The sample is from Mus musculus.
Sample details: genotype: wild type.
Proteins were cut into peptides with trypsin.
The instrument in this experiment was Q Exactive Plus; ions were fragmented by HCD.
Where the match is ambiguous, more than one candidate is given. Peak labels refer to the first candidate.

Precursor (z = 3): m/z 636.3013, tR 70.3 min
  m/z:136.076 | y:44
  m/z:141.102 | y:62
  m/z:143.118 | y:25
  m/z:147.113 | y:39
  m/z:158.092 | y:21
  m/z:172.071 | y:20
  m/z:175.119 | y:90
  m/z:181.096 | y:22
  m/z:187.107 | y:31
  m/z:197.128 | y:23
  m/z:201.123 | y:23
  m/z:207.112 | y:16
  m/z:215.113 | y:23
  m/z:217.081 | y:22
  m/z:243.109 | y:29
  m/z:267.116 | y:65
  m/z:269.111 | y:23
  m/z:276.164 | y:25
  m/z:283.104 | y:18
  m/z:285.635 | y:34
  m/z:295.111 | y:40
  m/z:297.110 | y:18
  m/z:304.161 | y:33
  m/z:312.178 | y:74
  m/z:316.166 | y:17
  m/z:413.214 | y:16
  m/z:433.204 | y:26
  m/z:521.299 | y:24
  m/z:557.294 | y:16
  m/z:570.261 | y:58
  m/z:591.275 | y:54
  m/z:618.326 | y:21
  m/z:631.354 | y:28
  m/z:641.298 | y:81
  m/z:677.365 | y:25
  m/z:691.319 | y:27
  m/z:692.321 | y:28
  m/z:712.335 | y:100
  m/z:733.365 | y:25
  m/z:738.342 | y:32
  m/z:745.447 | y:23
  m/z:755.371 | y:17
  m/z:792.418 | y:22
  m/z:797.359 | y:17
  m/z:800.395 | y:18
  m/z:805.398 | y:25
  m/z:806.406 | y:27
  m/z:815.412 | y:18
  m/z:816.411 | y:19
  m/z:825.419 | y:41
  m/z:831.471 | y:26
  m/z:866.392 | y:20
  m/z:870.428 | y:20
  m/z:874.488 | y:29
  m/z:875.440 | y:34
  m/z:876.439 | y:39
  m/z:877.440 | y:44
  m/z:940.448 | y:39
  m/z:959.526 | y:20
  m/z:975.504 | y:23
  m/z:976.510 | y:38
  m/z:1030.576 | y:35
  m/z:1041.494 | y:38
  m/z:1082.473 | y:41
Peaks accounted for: 175.12: y1 +R, 304.16: y2 +E, 433.20: y3 +E, 570.26: y4 +H, 285.64: y4++, 641.30: y5 +A, 712.34: y6 +A, 825.42: y7 +L, 413.21: y7++, 940.45: y8 +D, 1041.49: y9 +T, 591.28: b4, 738.34: b5 +F, 1082.47: b8 +QTD, 158.09: y1-NH3, 316.17: b2-NH3
Peptide: [+57.0215]-KFEEFQTDLAAHEER (50%); else K[+57.0215]FEEFQTDLAAHEER (20%)
Neutral mass: 1905.882 Da